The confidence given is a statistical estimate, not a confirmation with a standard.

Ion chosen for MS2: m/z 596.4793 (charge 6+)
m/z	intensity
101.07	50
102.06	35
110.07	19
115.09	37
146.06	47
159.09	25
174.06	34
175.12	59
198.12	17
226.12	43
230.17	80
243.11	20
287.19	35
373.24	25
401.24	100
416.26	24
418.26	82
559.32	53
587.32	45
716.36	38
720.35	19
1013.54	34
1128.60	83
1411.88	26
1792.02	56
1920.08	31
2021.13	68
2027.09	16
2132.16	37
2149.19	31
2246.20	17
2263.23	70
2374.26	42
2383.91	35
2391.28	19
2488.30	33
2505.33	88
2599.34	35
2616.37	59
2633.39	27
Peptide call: [+229.1629]-GNWEQPQNQNQTQHK[+229.1629]QRPQATAEQIR (very strong)
PTMs: a TMT 6/10/11-plex tag on the N-terminus and a TMT 6/10/11-plex tag on K15 | Molecular formula: C145[13C]8H243N49[15N]2O48 | Cleavages seen: 15 of 25 | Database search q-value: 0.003 | Source protein: Ubiquitin-associated protein 2-like (UBAP2L, Q14157) | Protein positions: 12-37 | Taxon: Homo sapiens | Observed mass: 3572.832 Da
Matched peaks:
mz,ion
401.24,b(2)
2505.33,y(19)
230.17,cleaved tag
2263.23,y(17)
2021.13,y(15)
175.12,y(1)
2616.37,y(20)-NH3
1792.02,y(13)
559.32,a(3)
101.07,imm Q
587.32,b(3)
226.12,internal QP
2374.26,y(18)-NH3
716.36,b(4)
2132.16,y(16)-NH3
102.06,imm E
287.19,b(1)
1013.54,y(9)
2488.30,y(19)-NH3
1920.08,y(14)
2149.19,y(16)
2633.39,y(20)
373.24,a(2)
159.09,imm W
416.26,y(3)
243.11,internal QN
110.07,imm H
2391.28,y(18)
198.12,internal QP-CO
2246.20,y(17)-NH3

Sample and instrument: The sample was obtained from Homo sapiens. Recorded for this sample: strain: iPSC line with NKX2-1 GFP and SFTPC tdTomato reporters; material: iPSC-derived alveolar epithelial type 2 cells; genotype: doxycycline-inducible KRAS G12D in AAVS1; extract: whole proteome; tmt mix: doxycycline vs vehicle. Enzyme used for proteolysis: trypsin. Instrument = Q Exactive HF-X. Fragment m/z values are singly charged equivalents where a charge could be assigned, and as recorded otherwise.